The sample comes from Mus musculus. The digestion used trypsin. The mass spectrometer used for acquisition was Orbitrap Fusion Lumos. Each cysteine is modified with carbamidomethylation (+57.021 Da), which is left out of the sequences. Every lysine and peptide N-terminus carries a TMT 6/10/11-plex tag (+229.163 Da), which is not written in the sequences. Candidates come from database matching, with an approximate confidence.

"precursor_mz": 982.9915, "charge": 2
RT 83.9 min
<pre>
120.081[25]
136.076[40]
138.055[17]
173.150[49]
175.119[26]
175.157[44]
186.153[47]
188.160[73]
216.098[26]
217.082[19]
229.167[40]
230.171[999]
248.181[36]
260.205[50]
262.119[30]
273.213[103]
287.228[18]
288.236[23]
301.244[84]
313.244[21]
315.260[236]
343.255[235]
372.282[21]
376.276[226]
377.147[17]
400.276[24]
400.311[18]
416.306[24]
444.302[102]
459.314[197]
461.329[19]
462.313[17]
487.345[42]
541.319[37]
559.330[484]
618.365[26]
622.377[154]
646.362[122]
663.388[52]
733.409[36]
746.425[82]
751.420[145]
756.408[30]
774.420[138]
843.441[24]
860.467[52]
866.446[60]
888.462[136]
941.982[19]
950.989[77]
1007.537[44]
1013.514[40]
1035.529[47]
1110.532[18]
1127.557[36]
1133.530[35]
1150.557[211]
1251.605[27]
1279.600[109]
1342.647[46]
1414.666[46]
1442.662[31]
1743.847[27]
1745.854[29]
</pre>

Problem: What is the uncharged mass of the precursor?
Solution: 1963.968 Da, where the mass equals 2 times (m/z − 1.00728).

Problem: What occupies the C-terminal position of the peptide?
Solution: Residue: lysine (K).

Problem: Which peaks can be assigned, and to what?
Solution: 376.276 [y(1) +K], 343.255 [b(1) +L], 444.302 [b(2) +T], 559.330 [b(3) +D], 646.362 [b(4) +S], 774.420 [b(5) +Q], 888.462 [b(6) +N], 1035.529 [b(7) +F], 1150.557 [b(8) +D], 1279.600 [b(9) +E], 1442.662 [b(10) +Y], 459.314 [y(2)-CH4SO], 622.377 [y(3)-CH4SO], 751.420 [y(4)-CH4SO], 866.446 [y(5)-CH4SO], 1013.514 [y(6)-CH4SO], 1127.557 [y(7)-CH4SO], 1342.647 [y(9)-CH4SO], 541.319 [b(3)-H2O], 756.408 [b(5)-H2O], 1133.530 [b(8)-NH3], 315.260 [a(1)], 416.306 [a(2)], 618.365 [a(4)], 746.425 [a(5)], 860.467 [a(6)], 1007.537 [a(7)], 1251.605 [a(9)], 1414.666 [a(10)], 950.989 [p-CH4SO++], 216.098 [internal-SQ], 217.082 [internal-TD], 262.119 [internal-NF], 377.147 [internal-NFD], 120.081 [imm F], 136.076 [imm Y], 230.171 [whole tag]

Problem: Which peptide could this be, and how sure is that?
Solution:
  LTDSQNFDEYM(ox)K (99%)

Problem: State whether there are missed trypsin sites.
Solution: Missed sites: 0.

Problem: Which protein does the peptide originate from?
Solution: Fatty acid-binding protein, brain (Fabp7, P51880), residues 11 to 22.

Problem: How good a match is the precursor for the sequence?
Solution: +4.1 ppm, based on a calculated m/z of 982.9874.

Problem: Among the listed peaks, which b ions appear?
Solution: b1, b2, b3, b4, b5, b6, b7, b8, b9 and b10.